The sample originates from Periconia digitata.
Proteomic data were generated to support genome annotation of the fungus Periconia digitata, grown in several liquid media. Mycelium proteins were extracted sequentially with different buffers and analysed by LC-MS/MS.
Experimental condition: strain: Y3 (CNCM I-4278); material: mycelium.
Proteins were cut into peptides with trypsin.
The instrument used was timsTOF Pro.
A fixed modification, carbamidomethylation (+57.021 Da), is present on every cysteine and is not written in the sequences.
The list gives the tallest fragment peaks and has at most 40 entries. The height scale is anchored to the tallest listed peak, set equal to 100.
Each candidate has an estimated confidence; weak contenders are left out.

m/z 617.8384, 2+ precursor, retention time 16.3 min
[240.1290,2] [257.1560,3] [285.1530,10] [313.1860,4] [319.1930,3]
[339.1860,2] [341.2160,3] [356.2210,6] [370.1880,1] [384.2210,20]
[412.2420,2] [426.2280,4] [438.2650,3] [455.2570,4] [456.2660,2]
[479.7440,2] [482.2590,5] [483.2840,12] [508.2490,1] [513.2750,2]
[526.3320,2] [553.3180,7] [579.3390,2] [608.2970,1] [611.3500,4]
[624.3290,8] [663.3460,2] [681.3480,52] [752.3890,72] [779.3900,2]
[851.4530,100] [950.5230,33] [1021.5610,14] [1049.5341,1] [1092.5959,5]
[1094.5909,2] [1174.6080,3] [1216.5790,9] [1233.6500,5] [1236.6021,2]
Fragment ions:
- 319.1930: y3
- 482.2590: y4
- 624.3290: y6
- 681.3480: y7
- 752.3890: y8
- 851.4530: y9
- 426.2280: y9²⁺
- 950.5230: y10
- 1021.5610: y11
- 1092.5959: y12
- 285.1530: b4
- 384.2210: b5
- 483.2840: b6
- 611.3500: b8
- 663.3460: y7-H2O
- 257.1560: a4
- 313.1860: int. AAAV
- 341.2160: int. AAVV
Likeliest peptide: AAAAVVAGAAYTAK
Match confidence: 99%
PTMs: none; Molecular formula: C55H91N15O17; Precursor mass error: -7.7 ppm; Share of listed intensity explained: 85%; Source protein: AMP-activated protein kinase glycogen-binding domain-containing protein (PDIGIT_LOCUS15635, A0A9W4USU9); Peptide ends: one end was not made by the enzyme